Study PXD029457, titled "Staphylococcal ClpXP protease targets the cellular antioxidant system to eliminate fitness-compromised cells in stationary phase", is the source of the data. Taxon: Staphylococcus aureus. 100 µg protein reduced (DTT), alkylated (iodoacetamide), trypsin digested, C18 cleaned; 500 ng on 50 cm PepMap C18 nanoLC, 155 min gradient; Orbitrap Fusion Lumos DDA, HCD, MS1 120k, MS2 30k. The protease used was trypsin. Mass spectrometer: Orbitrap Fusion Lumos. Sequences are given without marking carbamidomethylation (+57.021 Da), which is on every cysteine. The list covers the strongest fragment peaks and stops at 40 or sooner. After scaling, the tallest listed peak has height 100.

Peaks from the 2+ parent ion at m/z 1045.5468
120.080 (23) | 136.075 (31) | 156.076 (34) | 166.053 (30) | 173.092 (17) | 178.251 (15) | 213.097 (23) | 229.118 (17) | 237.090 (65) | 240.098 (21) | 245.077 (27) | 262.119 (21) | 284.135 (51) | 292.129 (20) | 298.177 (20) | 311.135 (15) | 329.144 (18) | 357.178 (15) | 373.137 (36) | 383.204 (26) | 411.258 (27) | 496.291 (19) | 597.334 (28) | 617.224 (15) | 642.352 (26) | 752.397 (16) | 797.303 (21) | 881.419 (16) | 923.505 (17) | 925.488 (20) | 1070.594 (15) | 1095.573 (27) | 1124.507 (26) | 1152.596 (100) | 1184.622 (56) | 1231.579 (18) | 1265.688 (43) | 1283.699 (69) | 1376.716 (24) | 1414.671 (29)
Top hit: SPLLLGVGEGFNVIASDALAM(+15.99)
ID confidence: 90%
Alternatives: none found
PTMs: oxidation on M21
Precursor error: +1.2 ppm
Bond coverage: 8 of 20
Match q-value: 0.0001
Protein: Glutamine--fructose-6-phosphate aminotransferase [isomerizing] (glmS, P64227)
Organism: Staphylococcus aureus
Neutral mass: 2089.079 Da
Order taken from the database: S1-L3, L5-G10, I14-L19
Matched peaks: 1283.699: b13, 237.090: y2, 1184.622: b12, 1265.688: b13-H2O, 166.053: y1, 411.258: b4, 120.080: immonium F, 298.177: b3, 923.505: b10, 173.092: y2-CH4SO, 1070.594: b11